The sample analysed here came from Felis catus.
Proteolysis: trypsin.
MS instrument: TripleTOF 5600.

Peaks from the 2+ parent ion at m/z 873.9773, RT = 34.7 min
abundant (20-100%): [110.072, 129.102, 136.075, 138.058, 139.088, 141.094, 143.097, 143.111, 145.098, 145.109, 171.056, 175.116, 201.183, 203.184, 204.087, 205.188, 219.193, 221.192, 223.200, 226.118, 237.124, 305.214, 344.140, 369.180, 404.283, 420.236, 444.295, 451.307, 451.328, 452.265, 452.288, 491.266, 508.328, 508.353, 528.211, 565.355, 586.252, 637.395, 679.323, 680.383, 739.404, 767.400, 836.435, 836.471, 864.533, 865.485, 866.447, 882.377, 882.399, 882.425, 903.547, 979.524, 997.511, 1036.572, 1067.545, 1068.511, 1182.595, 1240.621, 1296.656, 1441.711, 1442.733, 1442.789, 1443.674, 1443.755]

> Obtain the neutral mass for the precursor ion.
The m/z less the proton mass (1.00728), all multiplied by 2, is 1745.940 Da.

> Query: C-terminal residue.
Lysine [K].

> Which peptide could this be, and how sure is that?
(itraq8)-FIDGEMIEGK(itraq8) - high

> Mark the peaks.
b3 680.383; b1 452.288; intact tag 305.214; b9 1296.656; b2 565.355; b6 997.511; prec-NH3++ 865.485; b5 866.447; y8 1182.595; y3 637.395

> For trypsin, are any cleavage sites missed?
Zero.

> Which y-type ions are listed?
y3 and y8.

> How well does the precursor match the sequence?
Referenced to the computed m/z of 873.9814, the error is -4.7 ppm.

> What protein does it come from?
Histone-lysine N-methyltransferase SETD7 (A0ABI7VS31), residues 300 to 309; it is shared, with other genes numbering 3.